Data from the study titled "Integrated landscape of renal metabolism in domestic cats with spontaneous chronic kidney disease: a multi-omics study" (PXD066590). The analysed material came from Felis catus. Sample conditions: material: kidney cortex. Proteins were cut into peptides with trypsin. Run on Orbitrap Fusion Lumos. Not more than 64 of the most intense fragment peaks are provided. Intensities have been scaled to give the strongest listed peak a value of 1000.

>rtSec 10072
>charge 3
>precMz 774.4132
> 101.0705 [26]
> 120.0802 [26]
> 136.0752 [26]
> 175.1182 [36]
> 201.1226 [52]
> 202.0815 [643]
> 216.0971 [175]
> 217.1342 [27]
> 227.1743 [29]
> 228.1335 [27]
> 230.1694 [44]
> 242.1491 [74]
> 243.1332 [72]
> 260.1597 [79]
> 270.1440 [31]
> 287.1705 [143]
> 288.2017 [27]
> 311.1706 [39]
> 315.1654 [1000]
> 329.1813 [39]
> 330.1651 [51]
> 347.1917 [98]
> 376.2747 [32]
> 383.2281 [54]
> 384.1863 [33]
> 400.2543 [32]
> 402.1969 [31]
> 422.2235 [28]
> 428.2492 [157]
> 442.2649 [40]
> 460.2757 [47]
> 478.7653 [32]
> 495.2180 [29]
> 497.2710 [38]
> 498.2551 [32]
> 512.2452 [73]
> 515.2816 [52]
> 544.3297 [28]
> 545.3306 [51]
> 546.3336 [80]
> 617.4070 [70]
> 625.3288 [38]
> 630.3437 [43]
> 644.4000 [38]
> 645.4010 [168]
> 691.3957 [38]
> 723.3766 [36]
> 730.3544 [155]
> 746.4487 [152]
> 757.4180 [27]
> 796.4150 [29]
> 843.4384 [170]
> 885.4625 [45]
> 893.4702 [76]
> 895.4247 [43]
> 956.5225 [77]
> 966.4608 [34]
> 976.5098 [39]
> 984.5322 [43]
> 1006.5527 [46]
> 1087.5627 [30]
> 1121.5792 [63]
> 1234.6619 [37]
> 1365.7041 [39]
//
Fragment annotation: 175.12 y1 +R | 288.20 y2 +L | 893.47 y7 | 1006.55 y8 +I | 1121.58 y9 +D | 1234.66 y10 +L | 1365.70 y11 +M | 730.35 b6 | 843.44 b7 +L | 956.52 b8 +I | 1087.56 b9 +M | 136.08 immonium Y | 230.17 whole tag
Best candidate: (+229.16)-GAGAEDLIMLDIYAIEELR [0.99]
Monoisotopic mass: 2320.2187 Da; Precursor mass error: -0.4 ppm; Bond coverage: 9 of 18; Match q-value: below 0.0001; From protein: Alanine--tRNA ligase (AARS1, A0ABI7WAV0); Position in protein: 456-474; Taxon: Felis catus; Observed mass: 2320.218 Da; Order not fixed by the main ion series: G1-D6, Y13-E17